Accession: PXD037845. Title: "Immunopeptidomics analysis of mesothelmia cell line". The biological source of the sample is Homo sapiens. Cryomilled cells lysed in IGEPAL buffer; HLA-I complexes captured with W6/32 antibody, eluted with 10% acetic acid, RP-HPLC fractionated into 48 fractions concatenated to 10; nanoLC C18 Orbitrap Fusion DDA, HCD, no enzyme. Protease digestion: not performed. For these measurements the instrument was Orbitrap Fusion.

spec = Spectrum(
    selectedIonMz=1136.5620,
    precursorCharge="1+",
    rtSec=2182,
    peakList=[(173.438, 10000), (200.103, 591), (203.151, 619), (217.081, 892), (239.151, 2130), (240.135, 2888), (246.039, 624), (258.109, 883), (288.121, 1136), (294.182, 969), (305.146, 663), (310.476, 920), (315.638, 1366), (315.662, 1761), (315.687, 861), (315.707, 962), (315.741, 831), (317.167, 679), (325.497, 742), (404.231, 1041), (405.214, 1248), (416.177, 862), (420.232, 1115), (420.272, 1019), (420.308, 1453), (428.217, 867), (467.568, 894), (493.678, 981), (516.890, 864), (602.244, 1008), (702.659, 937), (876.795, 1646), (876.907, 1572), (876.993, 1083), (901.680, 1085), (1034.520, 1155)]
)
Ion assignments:
b2+: 217.081
b3+: 288.121
y2+: 294.182
y3-H2O+: 404.231
b4+: 416.177
b6+: 602.244
ID: SEAQEGLQKF
Conf.: good
Modifications: none
Calculated monoisotopic mass: 1135.5510 Da
Explained intensity: 12%
Bond coverage: 5 of 9